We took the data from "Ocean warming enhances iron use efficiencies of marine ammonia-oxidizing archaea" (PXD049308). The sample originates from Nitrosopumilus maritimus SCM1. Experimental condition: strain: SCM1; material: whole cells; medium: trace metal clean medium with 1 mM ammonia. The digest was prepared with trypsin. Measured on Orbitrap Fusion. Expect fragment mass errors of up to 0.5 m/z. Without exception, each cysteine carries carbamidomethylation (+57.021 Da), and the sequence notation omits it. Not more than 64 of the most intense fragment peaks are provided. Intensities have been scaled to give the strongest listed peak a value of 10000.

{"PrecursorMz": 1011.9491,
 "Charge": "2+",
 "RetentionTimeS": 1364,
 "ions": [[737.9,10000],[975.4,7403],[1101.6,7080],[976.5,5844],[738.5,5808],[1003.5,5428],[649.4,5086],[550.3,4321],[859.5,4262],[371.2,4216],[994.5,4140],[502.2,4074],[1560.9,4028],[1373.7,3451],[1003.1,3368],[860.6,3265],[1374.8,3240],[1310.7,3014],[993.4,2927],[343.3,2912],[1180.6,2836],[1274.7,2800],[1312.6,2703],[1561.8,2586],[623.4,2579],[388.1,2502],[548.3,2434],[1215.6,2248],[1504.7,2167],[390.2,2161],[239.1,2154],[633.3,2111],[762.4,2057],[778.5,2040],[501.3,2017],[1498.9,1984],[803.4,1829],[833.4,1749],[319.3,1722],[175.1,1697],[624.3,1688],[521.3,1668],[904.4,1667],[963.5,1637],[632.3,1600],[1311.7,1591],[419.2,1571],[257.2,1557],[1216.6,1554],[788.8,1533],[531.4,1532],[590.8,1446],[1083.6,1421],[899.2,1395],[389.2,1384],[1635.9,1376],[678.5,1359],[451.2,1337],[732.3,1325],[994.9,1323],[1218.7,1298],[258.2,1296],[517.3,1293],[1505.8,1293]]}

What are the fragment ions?
319.3 = y3 +DGK, 390.2 = y4 +A, 550.3 = y5 +C, 649.4 = y6 +V, 762.4 = y7 +I, 1101.6 = y10 +PNQ, 1215.6 = y11 +N, 1373.7 = y13 +GT, 1504.7 = y14 +M, 1635.9 = y15 +M, 257.2 = b2 +QQ, 388.1 = b3 +M, 1083.6 = y10-H2O, 678.5 = y13-H2O++, 239.1 = b2-H2O, 371.2 = b3-NH3, 501.3 = b4-H2O, 502.2 = b4-NH3, 632.3 = b5-H2O, 633.3 = b5-NH3, 904.4 = b8-H2O, 1003.1 = prec-H2O++, 1216.6 = y11 iso1, 1374.8 = y13 iso1, 1505.8 = y14 iso1

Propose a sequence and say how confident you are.
QQMMMGTNPNQIVCADGK
Assignment confidence: 0.99

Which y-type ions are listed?
y3, y4, y5, y6, y7, y10, y11, y13, y14 and y15.

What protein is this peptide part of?
Uncharacterized protein (Nmar_1370, A9A2M7), residues 36 to 53.